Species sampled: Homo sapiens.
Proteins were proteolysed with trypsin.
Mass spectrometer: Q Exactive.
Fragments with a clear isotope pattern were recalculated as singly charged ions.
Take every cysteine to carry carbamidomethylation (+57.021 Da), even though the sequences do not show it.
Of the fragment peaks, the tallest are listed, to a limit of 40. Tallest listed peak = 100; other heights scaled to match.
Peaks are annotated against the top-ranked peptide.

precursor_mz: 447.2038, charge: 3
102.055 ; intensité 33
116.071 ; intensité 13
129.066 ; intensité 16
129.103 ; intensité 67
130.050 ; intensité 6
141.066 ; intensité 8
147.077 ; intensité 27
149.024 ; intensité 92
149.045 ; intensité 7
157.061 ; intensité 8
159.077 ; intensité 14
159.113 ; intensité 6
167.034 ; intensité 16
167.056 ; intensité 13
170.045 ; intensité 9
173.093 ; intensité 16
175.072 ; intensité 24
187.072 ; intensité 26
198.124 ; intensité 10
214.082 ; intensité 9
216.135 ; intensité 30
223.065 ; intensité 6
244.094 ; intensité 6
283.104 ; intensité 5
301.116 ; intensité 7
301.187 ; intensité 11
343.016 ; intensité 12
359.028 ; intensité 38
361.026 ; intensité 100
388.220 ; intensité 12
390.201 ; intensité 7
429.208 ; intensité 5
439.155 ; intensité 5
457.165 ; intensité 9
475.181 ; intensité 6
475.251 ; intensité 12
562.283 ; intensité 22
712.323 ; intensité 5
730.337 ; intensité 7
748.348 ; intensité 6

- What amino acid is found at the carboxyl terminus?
  It is proline (P).

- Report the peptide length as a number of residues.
  15 residues long.

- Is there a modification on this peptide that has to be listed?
  Modifications to report: none.

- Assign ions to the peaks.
  116.071 y1+ +P
173.093 y2+ +G
301.187 y3+ +K
388.220 y4+ +S
475.251 y5+ +S
562.283 y6+ +S
748.348 y8+ +GE
175.072 b2+ +SS
730.337 y8-H2O+
157.061 b2-H2O+
244.094 b3-H2O+
475.181 b6-H2O+
147.077 a2+
390.201 int. SSSK
102.055 imm. E

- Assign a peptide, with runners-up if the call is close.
    SSSSGSVGESSSKGP [0.99]

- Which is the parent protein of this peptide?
  Keratin, type I cytoskeletal 10 (KRT10, P13645), residues 568 to 582.

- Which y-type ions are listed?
  y1, y2, y3, y4, y5, y6 and y8.